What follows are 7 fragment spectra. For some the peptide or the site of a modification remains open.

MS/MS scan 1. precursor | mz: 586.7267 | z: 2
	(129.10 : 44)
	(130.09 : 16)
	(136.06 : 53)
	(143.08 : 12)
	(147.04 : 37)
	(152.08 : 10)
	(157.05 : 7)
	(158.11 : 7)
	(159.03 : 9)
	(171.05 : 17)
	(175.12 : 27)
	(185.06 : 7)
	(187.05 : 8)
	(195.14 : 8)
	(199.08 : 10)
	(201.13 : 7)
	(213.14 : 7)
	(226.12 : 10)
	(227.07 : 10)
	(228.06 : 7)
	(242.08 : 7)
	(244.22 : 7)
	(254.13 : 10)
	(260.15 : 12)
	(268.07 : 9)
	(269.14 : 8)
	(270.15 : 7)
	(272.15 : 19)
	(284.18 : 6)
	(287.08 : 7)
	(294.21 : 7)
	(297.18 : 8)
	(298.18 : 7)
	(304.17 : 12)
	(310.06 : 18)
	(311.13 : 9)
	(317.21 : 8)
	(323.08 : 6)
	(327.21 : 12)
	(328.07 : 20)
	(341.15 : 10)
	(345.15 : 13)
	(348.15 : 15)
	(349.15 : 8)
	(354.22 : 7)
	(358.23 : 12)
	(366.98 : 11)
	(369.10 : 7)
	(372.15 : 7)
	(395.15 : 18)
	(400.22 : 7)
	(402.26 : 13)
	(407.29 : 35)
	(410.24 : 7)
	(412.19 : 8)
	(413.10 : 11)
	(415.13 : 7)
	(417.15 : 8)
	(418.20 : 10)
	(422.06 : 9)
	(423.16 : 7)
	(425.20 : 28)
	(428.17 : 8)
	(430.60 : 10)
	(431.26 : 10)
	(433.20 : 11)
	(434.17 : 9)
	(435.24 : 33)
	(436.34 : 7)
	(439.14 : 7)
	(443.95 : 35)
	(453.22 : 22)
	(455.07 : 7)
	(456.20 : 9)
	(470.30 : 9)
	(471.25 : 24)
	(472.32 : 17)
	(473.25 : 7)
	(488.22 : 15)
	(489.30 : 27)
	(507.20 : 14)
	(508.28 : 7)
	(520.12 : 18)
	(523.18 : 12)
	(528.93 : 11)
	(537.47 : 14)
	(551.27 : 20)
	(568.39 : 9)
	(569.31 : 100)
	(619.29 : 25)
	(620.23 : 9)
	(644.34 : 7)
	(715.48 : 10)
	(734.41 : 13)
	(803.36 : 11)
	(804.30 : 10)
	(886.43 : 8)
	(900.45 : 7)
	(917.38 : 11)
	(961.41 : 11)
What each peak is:
m/z 175.12: y1
m/z 304.17: y2
m/z 433.20: y3
m/z 619.29: y5
m/z 734.41: y6
m/z 171.05: b2
m/z 272.15: b3
m/z 439.14: b4
m/z 157.05: y1-H2O
m/z 287.08: y2-NH3
m/z 415.13: y3-H2O
m/z 803.36: y7-H3PO4
m/z 961.41: y9-H3PO4
m/z 254.13: b3-H2O
m/z 341.15: b4-H3PO4
m/z 456.20: b5-H3PO4
m/z 900.45: b9-H3PO4
m/z 143.08: a2
m/z 244.22: a3
m/z 620.23: y5 isotope
Top candidate: LGTS[+79.9663]DGEEER
P(correct): 0.95

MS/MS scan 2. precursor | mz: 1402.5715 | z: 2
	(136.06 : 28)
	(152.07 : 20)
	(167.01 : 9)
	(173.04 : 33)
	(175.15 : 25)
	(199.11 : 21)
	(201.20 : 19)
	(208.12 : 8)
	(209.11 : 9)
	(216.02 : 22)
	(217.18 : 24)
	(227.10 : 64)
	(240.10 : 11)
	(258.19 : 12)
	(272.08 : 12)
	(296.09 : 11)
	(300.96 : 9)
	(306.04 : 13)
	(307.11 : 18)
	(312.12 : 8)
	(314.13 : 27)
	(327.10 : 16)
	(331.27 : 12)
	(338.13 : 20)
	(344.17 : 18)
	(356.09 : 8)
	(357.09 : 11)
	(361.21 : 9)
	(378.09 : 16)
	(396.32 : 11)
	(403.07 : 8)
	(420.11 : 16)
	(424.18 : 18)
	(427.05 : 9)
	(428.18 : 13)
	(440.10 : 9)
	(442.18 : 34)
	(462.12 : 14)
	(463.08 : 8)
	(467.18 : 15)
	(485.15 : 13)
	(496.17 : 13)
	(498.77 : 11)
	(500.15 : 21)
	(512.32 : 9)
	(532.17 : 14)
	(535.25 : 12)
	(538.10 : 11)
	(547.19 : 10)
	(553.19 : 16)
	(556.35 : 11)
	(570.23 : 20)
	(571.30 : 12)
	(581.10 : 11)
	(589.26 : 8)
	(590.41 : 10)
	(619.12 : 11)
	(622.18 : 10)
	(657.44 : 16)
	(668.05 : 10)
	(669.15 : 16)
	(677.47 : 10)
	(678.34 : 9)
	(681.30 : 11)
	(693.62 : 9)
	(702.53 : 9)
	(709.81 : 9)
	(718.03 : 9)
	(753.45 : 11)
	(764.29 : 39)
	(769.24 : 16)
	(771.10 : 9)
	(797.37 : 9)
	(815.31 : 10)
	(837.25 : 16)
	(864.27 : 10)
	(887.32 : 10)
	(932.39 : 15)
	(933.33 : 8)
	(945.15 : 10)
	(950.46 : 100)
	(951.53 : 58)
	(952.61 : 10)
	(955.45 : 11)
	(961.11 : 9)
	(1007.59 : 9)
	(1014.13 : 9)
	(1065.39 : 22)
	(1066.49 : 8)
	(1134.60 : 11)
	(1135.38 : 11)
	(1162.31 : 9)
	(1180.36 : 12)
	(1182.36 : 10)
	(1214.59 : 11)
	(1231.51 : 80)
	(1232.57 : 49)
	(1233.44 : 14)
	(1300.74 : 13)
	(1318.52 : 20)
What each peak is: none
Top candidate: none found

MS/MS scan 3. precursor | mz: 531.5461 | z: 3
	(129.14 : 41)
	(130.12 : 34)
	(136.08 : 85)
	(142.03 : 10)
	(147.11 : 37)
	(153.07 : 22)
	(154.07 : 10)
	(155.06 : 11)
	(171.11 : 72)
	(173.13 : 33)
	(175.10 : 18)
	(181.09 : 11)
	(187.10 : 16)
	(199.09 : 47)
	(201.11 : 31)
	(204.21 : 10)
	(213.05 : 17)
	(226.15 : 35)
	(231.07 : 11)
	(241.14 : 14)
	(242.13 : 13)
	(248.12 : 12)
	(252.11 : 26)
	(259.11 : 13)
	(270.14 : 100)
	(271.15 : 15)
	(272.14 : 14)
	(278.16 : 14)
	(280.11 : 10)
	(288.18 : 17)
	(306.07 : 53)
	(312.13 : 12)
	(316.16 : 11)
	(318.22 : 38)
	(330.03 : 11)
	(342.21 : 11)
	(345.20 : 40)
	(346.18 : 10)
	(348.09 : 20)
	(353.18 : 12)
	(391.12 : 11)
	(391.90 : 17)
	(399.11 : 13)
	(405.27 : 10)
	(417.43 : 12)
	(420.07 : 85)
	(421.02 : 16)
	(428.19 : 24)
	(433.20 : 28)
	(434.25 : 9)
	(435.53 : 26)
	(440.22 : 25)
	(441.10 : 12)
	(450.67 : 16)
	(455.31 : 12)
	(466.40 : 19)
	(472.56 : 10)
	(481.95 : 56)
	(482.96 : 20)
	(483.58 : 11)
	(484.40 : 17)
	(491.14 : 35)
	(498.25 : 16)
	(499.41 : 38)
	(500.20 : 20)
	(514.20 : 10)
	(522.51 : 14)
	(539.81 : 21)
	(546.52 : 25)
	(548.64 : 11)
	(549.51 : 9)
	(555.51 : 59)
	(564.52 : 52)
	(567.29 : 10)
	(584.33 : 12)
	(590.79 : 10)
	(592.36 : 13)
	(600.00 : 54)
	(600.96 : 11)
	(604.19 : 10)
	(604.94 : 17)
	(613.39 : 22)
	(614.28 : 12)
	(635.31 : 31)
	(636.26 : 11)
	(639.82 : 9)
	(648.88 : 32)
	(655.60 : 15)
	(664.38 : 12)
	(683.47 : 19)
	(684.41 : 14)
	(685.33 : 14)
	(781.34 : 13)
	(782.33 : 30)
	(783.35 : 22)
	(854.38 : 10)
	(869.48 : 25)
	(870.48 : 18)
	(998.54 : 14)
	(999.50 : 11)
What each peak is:
m/z 147.11: y1
m/z 248.12: y2
m/z 345.20: y3
m/z 173.13: y3²⁺
m/z 781.34: y6
m/z 391.12: y6²⁺
m/z 484.40: y8²⁺
m/z 613.39: y10²⁺
m/z 648.88: y11²⁺
m/z 129.14: y1-H2O
m/z 428.19: y4-H3PO4
m/z 584.33: y5-H3PO4
m/z 564.52: y10-H3PO4²⁺
m/z 600.00: y11-H3PO4²⁺
m/z 199.09: b2-H3PO4
m/z 270.14: b3-H3PO4
m/z 399.11: b4-H3PO4
Top candidate: S[+79.9663]EAEEGEVRT[+79.9663]PTK
P(correct): 0.99

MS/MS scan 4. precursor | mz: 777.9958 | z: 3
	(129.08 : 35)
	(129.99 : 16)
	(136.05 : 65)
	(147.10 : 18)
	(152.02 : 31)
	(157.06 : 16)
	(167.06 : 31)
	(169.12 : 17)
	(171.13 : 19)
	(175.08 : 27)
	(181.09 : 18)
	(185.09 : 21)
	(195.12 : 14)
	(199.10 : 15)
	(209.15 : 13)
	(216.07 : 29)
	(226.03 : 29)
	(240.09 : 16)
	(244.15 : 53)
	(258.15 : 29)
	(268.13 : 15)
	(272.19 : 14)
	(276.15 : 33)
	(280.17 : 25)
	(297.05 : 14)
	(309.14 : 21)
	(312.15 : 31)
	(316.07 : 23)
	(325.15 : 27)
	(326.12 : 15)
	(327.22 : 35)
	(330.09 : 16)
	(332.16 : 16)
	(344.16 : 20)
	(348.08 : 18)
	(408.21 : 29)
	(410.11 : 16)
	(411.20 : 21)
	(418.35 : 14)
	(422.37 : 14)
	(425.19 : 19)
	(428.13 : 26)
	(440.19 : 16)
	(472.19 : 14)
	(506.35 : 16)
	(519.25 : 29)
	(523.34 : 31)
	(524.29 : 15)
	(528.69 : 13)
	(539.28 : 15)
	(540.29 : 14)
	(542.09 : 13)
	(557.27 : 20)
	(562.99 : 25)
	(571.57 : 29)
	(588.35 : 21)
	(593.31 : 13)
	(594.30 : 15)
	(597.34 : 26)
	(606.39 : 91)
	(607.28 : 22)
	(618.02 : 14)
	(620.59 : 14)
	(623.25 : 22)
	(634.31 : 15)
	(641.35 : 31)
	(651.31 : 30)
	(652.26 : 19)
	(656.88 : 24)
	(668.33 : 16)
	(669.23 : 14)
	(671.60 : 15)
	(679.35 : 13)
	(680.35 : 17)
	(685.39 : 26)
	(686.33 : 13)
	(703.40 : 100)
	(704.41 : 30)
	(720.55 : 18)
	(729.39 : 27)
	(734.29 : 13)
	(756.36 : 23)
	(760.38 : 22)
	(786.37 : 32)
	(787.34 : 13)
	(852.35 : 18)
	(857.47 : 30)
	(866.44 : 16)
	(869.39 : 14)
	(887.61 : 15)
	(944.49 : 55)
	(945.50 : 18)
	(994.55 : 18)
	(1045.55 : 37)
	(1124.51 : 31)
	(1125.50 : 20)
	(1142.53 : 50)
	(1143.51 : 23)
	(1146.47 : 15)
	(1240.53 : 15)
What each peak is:
m/z 147.10: y1
m/z 276.15: y2
m/z 519.25: y5
m/z 606.39: y6
m/z 703.40: y7
m/z 528.69: y10²⁺
m/z 1240.53: y12
m/z 244.15: b2
m/z 425.19: b3
m/z 129.08: y1-H2O
m/z 258.15: y2-H2O
m/z 786.37: y8-H3PO4
m/z 1142.53: y12-H3PO4
m/z 327.22: b3-H3PO4
m/z 651.31: b6-H3PO4
m/z 866.44: b8-H3PO4
m/z 994.55: b9-H3PO4
m/z 593.31: a5
m/z 523.34: b5-H3PO4 or y11-H3PO4²⁺
m/z 607.28: y6 isotope
m/z 704.41: y7 isotope
m/z 787.34: y8-H3PO4 isotope
Top candidate: DKT[+79.9663]PVQSQQPSATT[+79.9663]PSGADEK
P(correct): 0.75
Could also be: DKT[+79.9663]PVQSQQPSAT[+79.9663]TPSGADEK (0.15)
The doubt is over which residue is modified.

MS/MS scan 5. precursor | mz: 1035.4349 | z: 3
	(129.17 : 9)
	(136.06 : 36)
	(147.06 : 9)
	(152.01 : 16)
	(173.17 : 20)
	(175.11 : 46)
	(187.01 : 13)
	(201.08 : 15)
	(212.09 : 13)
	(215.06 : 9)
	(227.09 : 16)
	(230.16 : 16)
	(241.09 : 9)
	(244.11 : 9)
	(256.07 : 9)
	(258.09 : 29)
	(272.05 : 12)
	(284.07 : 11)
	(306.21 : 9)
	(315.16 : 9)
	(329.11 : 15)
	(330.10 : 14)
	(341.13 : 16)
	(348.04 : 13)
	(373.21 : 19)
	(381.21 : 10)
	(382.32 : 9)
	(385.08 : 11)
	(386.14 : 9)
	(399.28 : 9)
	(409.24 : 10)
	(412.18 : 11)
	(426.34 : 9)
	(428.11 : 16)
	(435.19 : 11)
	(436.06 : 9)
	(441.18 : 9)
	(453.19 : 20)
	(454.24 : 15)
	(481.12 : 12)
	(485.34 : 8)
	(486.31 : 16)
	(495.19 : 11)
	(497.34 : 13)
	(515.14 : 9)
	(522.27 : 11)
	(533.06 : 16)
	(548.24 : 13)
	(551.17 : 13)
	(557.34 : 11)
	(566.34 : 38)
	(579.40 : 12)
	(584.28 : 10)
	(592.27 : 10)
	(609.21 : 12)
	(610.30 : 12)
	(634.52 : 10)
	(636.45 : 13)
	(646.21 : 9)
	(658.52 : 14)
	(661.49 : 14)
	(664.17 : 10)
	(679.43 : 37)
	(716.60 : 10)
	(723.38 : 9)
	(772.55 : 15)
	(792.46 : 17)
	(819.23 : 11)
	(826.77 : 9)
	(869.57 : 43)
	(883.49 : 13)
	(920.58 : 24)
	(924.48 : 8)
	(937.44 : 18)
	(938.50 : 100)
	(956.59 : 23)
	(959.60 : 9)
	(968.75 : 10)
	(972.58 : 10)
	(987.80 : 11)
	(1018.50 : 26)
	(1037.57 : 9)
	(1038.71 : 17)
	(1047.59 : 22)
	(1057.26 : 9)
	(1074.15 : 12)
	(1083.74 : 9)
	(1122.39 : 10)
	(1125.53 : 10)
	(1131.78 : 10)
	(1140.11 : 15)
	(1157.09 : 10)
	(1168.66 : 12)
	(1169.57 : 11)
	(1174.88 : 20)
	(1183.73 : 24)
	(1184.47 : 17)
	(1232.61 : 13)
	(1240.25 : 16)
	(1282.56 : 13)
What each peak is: none
Top candidate: no reliable match

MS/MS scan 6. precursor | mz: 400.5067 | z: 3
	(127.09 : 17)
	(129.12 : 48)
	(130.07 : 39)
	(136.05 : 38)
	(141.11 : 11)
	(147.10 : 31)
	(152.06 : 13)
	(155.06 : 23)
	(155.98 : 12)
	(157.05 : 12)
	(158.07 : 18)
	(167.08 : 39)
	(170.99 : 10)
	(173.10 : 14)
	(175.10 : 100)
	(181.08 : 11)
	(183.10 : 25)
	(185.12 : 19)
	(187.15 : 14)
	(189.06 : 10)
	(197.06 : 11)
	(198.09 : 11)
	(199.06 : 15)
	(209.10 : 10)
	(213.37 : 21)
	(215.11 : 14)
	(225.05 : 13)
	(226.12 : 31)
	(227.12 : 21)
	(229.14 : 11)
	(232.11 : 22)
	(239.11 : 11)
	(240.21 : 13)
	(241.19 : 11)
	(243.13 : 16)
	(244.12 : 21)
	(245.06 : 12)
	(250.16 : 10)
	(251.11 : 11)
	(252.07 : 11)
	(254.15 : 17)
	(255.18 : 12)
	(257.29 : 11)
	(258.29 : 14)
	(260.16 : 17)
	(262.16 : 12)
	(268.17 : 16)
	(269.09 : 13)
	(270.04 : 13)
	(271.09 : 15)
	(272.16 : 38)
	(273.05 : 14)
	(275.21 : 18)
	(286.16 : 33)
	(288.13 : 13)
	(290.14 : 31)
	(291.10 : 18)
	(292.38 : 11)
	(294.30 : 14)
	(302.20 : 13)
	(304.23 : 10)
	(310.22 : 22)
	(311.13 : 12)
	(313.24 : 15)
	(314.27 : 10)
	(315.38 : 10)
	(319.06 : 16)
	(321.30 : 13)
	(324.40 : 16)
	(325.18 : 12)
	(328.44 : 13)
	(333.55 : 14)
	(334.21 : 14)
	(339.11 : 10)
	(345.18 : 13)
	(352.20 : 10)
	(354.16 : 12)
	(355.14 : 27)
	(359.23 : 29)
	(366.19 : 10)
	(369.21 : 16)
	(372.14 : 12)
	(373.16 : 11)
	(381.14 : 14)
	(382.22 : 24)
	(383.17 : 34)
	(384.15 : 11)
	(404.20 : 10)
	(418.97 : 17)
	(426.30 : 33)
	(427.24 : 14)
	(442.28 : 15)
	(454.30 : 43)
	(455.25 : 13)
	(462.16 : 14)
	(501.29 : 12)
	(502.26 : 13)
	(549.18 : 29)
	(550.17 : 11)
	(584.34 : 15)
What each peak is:
m/z 175.10: y1
m/z 290.14: y2
m/z 462.16: y4
m/z 129.12: a1
m/z 286.16: b2 or b5²⁺
Top candidate: RESVVS[+79.9663]GDDR
P(correct): 0.55
Could also be: RES[+79.9663]VVSGDDR (0.40)
The doubt is over which residue is modified.

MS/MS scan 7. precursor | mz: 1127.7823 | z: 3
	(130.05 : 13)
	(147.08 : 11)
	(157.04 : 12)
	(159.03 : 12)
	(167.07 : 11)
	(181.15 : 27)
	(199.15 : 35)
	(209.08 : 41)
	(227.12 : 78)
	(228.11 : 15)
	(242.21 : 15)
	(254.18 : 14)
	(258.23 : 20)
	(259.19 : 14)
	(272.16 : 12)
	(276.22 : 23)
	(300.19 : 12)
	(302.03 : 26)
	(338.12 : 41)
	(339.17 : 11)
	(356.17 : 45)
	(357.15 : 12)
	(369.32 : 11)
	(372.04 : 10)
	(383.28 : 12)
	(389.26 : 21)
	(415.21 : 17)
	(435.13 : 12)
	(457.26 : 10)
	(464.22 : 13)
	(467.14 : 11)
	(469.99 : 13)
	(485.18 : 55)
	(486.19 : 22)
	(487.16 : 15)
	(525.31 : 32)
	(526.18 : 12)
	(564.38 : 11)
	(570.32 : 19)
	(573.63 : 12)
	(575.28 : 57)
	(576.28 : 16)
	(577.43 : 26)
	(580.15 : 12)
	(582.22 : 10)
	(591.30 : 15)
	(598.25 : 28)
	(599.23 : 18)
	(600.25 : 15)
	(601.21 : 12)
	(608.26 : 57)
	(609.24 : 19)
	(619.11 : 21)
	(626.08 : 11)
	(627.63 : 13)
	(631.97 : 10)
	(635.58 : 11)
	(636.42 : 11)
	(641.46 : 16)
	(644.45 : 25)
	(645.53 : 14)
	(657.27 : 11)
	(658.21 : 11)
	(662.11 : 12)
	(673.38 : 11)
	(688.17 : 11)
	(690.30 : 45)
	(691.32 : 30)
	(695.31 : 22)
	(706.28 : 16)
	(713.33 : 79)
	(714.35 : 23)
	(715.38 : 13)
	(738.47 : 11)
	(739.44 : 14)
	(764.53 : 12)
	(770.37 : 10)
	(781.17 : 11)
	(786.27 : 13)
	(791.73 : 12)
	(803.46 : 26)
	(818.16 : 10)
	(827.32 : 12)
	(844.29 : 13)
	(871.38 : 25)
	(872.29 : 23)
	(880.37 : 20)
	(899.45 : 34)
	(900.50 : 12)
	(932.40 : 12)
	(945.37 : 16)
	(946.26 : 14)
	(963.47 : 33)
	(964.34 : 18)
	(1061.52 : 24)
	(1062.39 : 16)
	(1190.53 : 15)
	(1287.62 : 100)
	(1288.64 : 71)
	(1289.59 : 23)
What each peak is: none
Top candidate: unassigned

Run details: Sample origin: Mus musculus. The spectra were recorded on Orbitrap Fusion Lumos. Fragment m/z values are accurate only to about 0.5.